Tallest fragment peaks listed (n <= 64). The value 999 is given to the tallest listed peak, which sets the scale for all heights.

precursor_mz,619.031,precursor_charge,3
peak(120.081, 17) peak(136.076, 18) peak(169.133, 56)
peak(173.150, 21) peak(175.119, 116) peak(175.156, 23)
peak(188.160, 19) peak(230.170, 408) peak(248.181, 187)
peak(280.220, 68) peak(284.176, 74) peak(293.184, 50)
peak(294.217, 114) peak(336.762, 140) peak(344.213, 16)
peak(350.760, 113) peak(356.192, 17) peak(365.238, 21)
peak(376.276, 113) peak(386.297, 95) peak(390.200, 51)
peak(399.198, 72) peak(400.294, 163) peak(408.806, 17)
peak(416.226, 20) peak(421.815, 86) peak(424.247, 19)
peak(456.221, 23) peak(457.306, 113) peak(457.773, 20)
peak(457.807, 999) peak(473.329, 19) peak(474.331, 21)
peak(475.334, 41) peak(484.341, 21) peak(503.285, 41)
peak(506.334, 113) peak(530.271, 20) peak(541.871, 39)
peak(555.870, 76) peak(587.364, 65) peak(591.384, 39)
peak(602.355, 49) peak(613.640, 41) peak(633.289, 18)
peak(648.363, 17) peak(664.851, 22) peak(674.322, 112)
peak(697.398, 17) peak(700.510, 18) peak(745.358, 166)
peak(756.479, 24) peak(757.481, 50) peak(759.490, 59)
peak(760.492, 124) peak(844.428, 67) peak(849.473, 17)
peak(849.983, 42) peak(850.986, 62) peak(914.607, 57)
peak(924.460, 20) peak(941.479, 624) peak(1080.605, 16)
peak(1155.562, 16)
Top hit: (tmt)-K(tmt)LVDPVAGSGGPGSR
Assignment confidence: almost certain, 99%
Formula: C75[13C]8H141N21[15N]2O24
Intensity explained: 62%
Bonds covered: 10 of 14
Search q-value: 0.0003
Protein's organism: Homo sapiens
Stretches of unproven order: G8-S9, P12-S14
Peaks accounted for:
y(1): 175.119
y(4): 416.226
y(6): 530.271
y(8): 674.322
y(9): 745.358
y(10): 844.428
y(11): 941.479
b(1)^2: 294.217
b(2): 700.510
b(2)^2: 350.760
b(3)^2: 400.294
b(4): 914.607
b(4)^2: 457.807
b(5)^2: 506.334
b(6)^2: 555.870
b(7)^2: 591.384
y(4)-17: 399.198
y(5)-17: 456.221
y(11)-17: 924.460
intact tag: 230.170

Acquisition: Organism(s): Homo sapiens. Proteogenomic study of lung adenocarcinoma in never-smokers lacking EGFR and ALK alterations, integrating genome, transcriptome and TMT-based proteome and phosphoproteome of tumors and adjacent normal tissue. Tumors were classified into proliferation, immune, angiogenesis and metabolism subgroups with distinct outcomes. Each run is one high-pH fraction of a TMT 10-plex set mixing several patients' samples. The sample: material: lung tissue; clinical group: never-smoker lung adenocarcinoma without EGFR or ALK alteration; extract: tryptic peptides, high-pH reversed-phase fraction, global proteome; fraction: 18. The sample was digested using trypsin. Acquisition details: instrument Q Exactive, fragmentation HCD.